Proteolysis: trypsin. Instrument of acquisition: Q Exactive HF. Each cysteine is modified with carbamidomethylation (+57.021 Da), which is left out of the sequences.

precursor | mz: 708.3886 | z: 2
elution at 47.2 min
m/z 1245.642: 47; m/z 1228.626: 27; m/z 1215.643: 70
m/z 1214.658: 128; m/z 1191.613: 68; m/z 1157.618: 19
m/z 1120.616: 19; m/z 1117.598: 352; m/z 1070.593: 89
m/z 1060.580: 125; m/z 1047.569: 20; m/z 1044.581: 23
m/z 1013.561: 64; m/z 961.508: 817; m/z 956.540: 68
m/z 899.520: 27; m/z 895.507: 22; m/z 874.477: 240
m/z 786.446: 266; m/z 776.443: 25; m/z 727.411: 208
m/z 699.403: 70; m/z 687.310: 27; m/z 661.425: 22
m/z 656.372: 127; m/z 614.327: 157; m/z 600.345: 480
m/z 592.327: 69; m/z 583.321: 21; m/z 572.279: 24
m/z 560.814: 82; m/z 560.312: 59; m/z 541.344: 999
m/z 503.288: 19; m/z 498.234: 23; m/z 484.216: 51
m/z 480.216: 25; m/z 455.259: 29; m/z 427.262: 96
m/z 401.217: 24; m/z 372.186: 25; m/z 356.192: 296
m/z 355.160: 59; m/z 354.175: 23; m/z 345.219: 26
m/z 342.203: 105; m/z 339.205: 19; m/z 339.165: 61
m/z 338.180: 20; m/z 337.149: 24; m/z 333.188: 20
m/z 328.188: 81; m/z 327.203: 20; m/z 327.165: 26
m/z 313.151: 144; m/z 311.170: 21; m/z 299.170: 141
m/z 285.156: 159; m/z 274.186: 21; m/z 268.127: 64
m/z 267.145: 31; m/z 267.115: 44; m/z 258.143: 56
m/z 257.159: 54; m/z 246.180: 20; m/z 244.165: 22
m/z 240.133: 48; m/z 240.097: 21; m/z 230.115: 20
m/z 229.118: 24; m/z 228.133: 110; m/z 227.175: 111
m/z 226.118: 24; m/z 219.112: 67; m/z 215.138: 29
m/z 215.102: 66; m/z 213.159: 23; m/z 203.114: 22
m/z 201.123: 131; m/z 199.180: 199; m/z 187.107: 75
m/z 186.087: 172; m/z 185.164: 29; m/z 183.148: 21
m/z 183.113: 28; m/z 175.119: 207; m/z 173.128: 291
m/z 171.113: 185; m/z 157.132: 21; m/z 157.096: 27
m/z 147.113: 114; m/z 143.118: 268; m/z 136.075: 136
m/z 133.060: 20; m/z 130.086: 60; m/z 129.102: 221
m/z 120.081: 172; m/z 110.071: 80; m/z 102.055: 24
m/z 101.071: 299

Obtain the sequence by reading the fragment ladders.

Since the precursor at m/z 708.3886 has charge 2+, its neutral mass is 1414.763 Da.

y ladder (C-terminus first), start = water + proton (19.018):
y1 175.119: +156.101 = R
y2 274.186: +99.067 = V
y 541.344: +267.158 = a stretch of undetermined residues
y 656.372: +115.028 = D
y 727.411: +71.039 = A
y 874.477: +147.066 = F
y 961.508: +87.031 = S
y 1060.580: +99.072 = V
y 1117.598: +57.018 = G
The whole peptide (MH+) lies 298.17 above the last y ion, matching a stretch of undetermined residues

b-ion ladder, read starting at the N-terminus, from a single proton (1.007):
b2 171.113: +170.106 = a gap (could be A + V, or G + L/I, in either order)
b3 299.170: +128.057 = Q
b4 356.192: +57.022 = G
b5 455.259: +99.067 = V

Reading, N- to C-terminus: <gap 170.106>QGVSFAD<gap 267.158>VR (unresolved stretches are given as masses).

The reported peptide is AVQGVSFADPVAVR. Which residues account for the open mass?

The gap of 170.106 is AV, calculated 170.106.
The gap of 267.158 is PVA, calculated 267.158.
Peptide mass: 1414.757 Da (calculated).

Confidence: 0.99
Assigned peaks:
m/z 175.119: y1
m/z 274.186: y2
m/z 541.344: y5
m/z 656.372: y6
m/z 727.411: y7
m/z 874.477: y8
m/z 961.508: y9
m/z 1060.580: y10
m/z 1117.598: y11
m/z 171.113: b2
m/z 299.170: b3
m/z 356.192: b4
m/z 455.259: b5
m/z 257.159: y2-NH3
m/z 427.262: y4-NH3
m/z 1228.626: y12-NH3
m/z 614.327: y12-H2O++
m/z 338.180: b4-H2O
m/z 339.165: b4-NH3
m/z 143.118: a2
m/z 129.102: GV-CO internal
m/z 157.096: GV internal
m/z 186.087: QG internal
m/z 187.107: VS internal
m/z 219.112: FA internal
m/z 228.133: VQ internal
m/z 285.156: VQG internal
m/z 372.186: QGVS internal
m/z 101.071: Q immonium
m/z 120.081: F immonium